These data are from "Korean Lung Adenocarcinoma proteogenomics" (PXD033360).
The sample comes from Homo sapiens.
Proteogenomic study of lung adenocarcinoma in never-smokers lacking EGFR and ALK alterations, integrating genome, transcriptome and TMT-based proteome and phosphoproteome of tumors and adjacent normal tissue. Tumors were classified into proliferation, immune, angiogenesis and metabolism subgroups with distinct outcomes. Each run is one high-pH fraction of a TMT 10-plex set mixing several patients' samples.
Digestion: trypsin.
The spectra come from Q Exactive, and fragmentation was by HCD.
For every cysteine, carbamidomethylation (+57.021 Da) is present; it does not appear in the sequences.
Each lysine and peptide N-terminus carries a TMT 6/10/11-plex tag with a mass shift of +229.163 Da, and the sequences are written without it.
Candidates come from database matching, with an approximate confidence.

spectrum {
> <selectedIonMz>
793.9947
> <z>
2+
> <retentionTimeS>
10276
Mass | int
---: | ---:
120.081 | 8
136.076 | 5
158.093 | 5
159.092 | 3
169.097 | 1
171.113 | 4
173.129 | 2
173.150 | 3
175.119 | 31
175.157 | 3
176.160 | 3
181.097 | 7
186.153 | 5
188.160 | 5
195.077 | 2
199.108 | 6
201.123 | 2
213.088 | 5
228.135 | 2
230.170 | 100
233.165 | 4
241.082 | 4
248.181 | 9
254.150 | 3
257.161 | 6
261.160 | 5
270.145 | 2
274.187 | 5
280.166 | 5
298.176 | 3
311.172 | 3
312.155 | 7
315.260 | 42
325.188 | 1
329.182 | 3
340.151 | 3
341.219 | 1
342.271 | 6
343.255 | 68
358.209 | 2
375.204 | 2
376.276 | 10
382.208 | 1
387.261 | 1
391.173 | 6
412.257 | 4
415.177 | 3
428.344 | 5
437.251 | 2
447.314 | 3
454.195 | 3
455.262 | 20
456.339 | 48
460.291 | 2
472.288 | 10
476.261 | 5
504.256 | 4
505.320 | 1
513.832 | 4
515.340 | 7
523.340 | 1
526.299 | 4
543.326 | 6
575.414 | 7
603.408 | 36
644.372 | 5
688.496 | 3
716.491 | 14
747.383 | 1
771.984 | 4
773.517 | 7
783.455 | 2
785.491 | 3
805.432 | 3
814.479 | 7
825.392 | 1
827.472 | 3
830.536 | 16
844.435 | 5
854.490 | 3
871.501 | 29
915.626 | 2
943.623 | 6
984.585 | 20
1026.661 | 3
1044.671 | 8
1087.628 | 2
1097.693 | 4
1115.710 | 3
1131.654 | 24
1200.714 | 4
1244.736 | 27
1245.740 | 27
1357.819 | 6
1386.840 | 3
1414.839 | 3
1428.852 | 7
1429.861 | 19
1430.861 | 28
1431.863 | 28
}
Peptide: ILFIGGITAPTVR
How sure: confident, 99%
Molecular formula: C72[13C]4H128N17[15N]O18 | Calculated monoisotopic mass: 1585.9759 Da | Share of listed intensity explained: 72% | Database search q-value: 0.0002 | Protein: Phosphatidylserine synthase 1 (PTDSS1, P48651) | Species: Homo sapiens | Stretches of unproven order: P10-T11
Assigned peaks:
ion	m/z
imm(F)	120.081
y(1)-NH3	158.093
internal AP	169.097
internal IG	171.113
internal TV-CO	173.129
y(1)	175.119
internal PT-H2O	181.097
internal PT	199.108
internal TV	201.123
internal IGG	228.135
intact tag	230.170
internal LF-CO	233.165
y(2)-NH3	257.161
internal LF	261.160
internal TAP	270.145
y(2)	274.187
internal PTV-H2O	280.166
internal PTV	298.176
a(1)	315.260
internal GGIT	329.182
internal IGGI	341.219
b(1)	343.255
y(3)-NH3	358.209
internal FIGG	375.204
a(2)	428.344
y(4)-NH3	455.262
b(2)	456.339
y(4)	472.288
y(5)-NH3	526.299
y(5)	543.326
a(3)	575.414
b(3)	603.408
y(6)	644.372
a(4)	688.496
b(4)	716.491
b(5)	773.517
y(8)	814.479
b(6)	830.536
y(9)	871.501
a(7)	915.626
b(7)	943.623
y(10)	984.585
b(8)-H2O	1026.661
b(8)	1044.671
b(9)-H2O	1097.693
b(9)	1115.710
y(11)	1131.654
y(12)	1244.736
y(12) isotope	1245.740